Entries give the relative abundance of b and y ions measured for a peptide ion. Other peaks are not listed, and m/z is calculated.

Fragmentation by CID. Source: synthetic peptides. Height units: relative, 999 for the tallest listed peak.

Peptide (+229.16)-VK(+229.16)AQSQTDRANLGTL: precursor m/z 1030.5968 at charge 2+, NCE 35
1731.955   112 [y14] / 1657.939   22 [b11]
1374.697   123 [y13] / 1316.757   999 [b8]
1303.660   67 [y12] / 1201.730   45 [b7]
1175.601   123 [y11] / 1100.683   79 [b6]
1088.569   45 [y10] / 972.624   101 [b5]
965.050   584 [b14 2+] / 960.511   79 [y9]
914.526   247 [b13 2+] / 885.592   415 [b4]
866.481   225 [y14 2+] / 859.463   146 [y8]
829.473   561 [b11 2+] / 772.451   79 [b10 2+]
757.534   123 [b3] / 744.436   977 [y7]
736.933   191 [b9 2+] / 687.852   67 [y13 2+]
686.497   202 [b2] / 658.882   258 [b8 2+]
601.369   34 [b7 2+] / 480.759   90 [y9 2+]
403.255   11 [y4] / 372.722   22 [y7 2+]
329.239   34 [b1]

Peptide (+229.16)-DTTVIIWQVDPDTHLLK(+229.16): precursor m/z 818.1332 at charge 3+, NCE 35
1713.890   10 [b13] / 1612.842   70 [b12]
1580.863   40 [y11] / 1400.762   819 [b10]
1394.784   50 [y10] / 1285.735   160 [b9]
1266.725   220 [y9] / 1186.667   130 [b8]
1167.657   460 [y8] / 1058.608   260 [b7]
1054.601   50 [y16 2+] / 1052.630   659 [y7]
1039.062   180 [b16 2+] / 1004.077   110 [y15 2+]
982.520   400 [b15 2+] / 955.577   110 [y6]
953.554   70 [y14 2+] / 925.978   120 [b14 2+]
904.019   60 [y13 2+] / 872.529   999 [b6]
847.477   70 [y12 2+] / 840.550   110 [y5]
790.935   460 [y11 2+] / 759.445   719 [b5]
739.503   220 [y4] / 697.896   50 [y10 2+]
646.361   260 [b4] / 633.866   110 [y9 2+]
602.444   490 [y3] / 584.332   140 [y8 2+]
547.292   80 [b3] / 526.819   919 [y7 2+]
489.360   709 [y2] / 478.292   30 [y6 2+]
446.245   20 [b2] / 420.779   230 [y5 2+]
376.276   589 [y1] / 370.255   100 [y4 2+]
345.197   150 [b1]

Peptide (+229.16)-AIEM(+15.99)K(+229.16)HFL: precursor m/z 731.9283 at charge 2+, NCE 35
1162.649   70 [y7] / 1049.565   90 [y6]
1047.627   50 [b5] / 920.523   210 [y5]
773.487   80 [y4] / 690.369   230 [b4]
666.381   999 [b7 2+] / 592.847   450 [b6 2+]
581.828   60 [y7 2+] / 543.334   390 [b3]
525.286   80 [y6 2+] / 524.317   90 [b5 2+]
460.765   30 [y5 2+] / 416.229   90 [y3]
414.291   110 [b2] / 301.207   90 [b1]

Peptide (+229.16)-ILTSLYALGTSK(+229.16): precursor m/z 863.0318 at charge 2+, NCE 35
1382.809   599 [y11] / 1349.788   60 [b11]
1269.725   509 [y10] / 1262.756   110 [b10]
1168.677   509 [y9] / 1161.708   120 [b9]
1104.687   500 [b8] / 1081.646   420 [y8]
991.603   649 [b7] / 968.561   999 [y7]
920.565   669 [b6] / 805.498   789 [y6]
757.502   749 [b5] / 734.461   709 [y5]
691.908   60 [y11 2+] / 644.418   579 [b4]
621.377   909 [y4] / 584.842   30 [y9 2+]
564.355   200 [y3] / 557.386   380 [b3]
463.308   210 [y2] / 456.338   470 [b2]
376.276   210 [y1] / 343.254   669 [b1]

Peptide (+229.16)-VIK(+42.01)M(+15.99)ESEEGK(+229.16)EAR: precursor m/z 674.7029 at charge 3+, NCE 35
1263.638   10 [y9] / 1233.623   70 [b8]
1134.595   20 [y8] / 1104.581   70 [b7]
1047.563   10 [y7] / 975.538   20 [b6]
924.495   320 [b12 2+] / 918.521   30 [y6]
888.506   839 [b5] / 847.435   170 [y12 2+]
824.455   320 [b10 2+] / 790.893   60 [y11 2+]
789.478   50 [y5] / 759.464   140 [b4]
732.457   10 [y4] / 705.840   40 [y10 2+]
645.826   30 [b9 2+] / 632.323   100 [y9 2+]
617.315   30 [b8 2+] / 612.428   200 [b3]
567.801   999 [y8 2+] / 552.794   10 [b7 2+]
524.285   40 [y7 2+] / 488.273   20 [b6 2+]
459.764   559 [y6 2+] / 444.757   20 [b5 2+]
442.323   130 [b2] / 395.243   480 [y5 2+]
380.235   20 [b4 2+] / 375.199   20 [y3]
366.732   20 [y4 2+] / 329.239   160 [b1]
306.718   30 [b3 2+] / 246.156   440 [y2]

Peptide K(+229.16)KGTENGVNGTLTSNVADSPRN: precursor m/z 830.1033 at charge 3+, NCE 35
1601.788   10 [y16] / 1331.655   310 [y13]
1315.717   50 [b11] / 1274.634   20 [y12]
1173.586   40 [y11] / 1157.648   60 [b9]
1100.574   10 [b20 2+] / 1066.022   30 [y21 2+]
1060.502   90 [y10] / 1043.605   140 [b8]
1001.975   90 [y20 2+] / 959.454   80 [y9]
951.018   20 [b17 2+] / 944.536   40 [b7]
922.940   30 [y18 2+] / 915.500   40 [b16 2+]
887.515   80 [b6] / 872.422   40 [y8]
865.965   30 [b15 2+] / 858.419   40 [y17 2+]
808.944   260 [b14 2+] / 801.398   170 [y16 2+]
773.472   40 [b5] / 772.887   100 [y15 2+]
765.428   140 [b13 2+] / 758.379   100 [y7]
723.353   50 [y14 2+] / 714.904   150 [b12 2+]
666.331   20 [y13 2+] / 659.311   100 [y6]
658.362   100 [b11 2+] / 644.429   40 [b4]
637.820   20 [y12 2+] / 607.838   30 [b10 2+]
588.274   80 [y5] / 587.297   90 [y11 2+]
579.327   999 [b9 2+] / 543.382   30 [b3]
530.755   50 [y10 2+] / 522.306   140 [b8 2+]
473.247   300 [y4] / 444.261   160 [b6 2+]
387.240   80 [b5 2+] / 386.215   30 [y3]
322.718   20 [b4 2+] / 294.640   20 [y5 2+]

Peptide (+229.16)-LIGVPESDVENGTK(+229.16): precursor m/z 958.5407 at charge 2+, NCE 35
1573.827   90 [y13] / 1540.806   20 [b13]
1460.743   180 [y12] / 1439.758   10 [b12]
1403.722   40 [y11] / 1382.736   20 [b11]
1304.653   999 [y10] / 1268.694   70 [b10]
1207.600   20 [y9] / 1139.651   20 [b9]
1078.558   100 [y8] / 1040.583   160 [b8]
991.526   30 [y7] / 925.556   30 [b7]
876.499   220 [y6] / 838.524   50 [b6]
777.430   50 [y5] / 652.830   30 [y10 2+]
648.388   100 [y4] / 612.428   480 [b4]
534.345   40 [y3] / 513.360   390 [b3]
477.323   20 [y2] / 456.338   150 [b2]
376.276   30 [y1] / 343.254   130 [b1]